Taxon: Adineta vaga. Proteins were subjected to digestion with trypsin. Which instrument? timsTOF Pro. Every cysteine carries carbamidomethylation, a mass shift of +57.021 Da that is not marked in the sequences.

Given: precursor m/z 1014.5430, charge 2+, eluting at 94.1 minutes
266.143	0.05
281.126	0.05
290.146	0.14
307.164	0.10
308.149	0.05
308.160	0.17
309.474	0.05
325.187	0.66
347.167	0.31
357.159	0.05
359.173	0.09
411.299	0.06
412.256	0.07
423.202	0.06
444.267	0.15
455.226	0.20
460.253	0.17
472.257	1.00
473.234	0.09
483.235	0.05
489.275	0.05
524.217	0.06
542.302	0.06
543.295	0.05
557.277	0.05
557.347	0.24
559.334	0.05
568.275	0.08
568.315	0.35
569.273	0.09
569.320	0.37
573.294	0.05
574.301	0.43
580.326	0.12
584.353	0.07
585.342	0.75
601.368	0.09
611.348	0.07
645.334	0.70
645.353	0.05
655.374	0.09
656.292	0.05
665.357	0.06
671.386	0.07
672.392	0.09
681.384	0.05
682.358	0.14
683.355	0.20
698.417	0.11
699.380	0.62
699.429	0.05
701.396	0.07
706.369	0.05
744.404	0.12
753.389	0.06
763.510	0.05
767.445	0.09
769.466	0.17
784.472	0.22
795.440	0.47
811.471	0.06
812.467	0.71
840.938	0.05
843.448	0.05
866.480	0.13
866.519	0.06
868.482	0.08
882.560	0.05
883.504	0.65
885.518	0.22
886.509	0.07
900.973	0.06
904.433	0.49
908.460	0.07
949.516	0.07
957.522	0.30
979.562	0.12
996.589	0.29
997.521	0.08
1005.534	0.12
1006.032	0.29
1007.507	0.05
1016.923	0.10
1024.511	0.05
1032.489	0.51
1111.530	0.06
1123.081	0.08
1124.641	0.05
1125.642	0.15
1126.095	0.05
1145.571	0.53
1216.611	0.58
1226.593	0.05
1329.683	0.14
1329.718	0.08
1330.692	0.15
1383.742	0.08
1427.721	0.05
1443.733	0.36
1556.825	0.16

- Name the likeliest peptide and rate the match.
  NPIFINLALQCVANIGDR
Match confidence: secure, 99%
Next best: n/a

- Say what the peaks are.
  290.146 → y2
347.167 → y3
460.253 → y4
574.301 → y5
645.334 → y6
744.404 → y7
904.433 → y8
1032.489 → y9
1145.571 → y10
573.294 → y10++
1216.611 → y11
1329.683 → y12
665.357 → y12++
1443.733 → y13
1556.825 → y14
957.522 → y17++
325.187 → b3
472.257 → b4
585.342 → b5
699.380 → b6
812.467 → b7
883.504 → b8
996.589 → b9
1124.641 → b10
1383.742 → b12
557.277 → y5-NH3
843.448 → y15-H2O++
308.160 → b3-NH3
455.226 → b4-NH3
568.315 → b5-NH3
681.384 → b6-H2O
682.358 → b6-NH3
795.440 → b7-NH3
866.480 → b8-NH3
979.562 → b9-NH3
557.347 → a5
671.386 → a6
784.472 → a7
1005.534 → p-H2O++
1006.032 → p-NH3++
412.256 → internal-INLA
1330.692 → y12 13C

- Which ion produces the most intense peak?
  m/z 472.257 is b4: the first 4 residues (NPIF), charge 1+.

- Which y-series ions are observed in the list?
  y2, y3, y4, y5, y6, y7, y8, y9, y10, y11, y12, y13, y14 and y17.

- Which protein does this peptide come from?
  AP-2 complex subunit alpha (EDS130_LOCUS23632, A0A814UBM7, Adineta ricciae), residues 123 to 140; number of other genes with the same peptide: 10.

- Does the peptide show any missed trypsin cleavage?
  Missed sites: 0.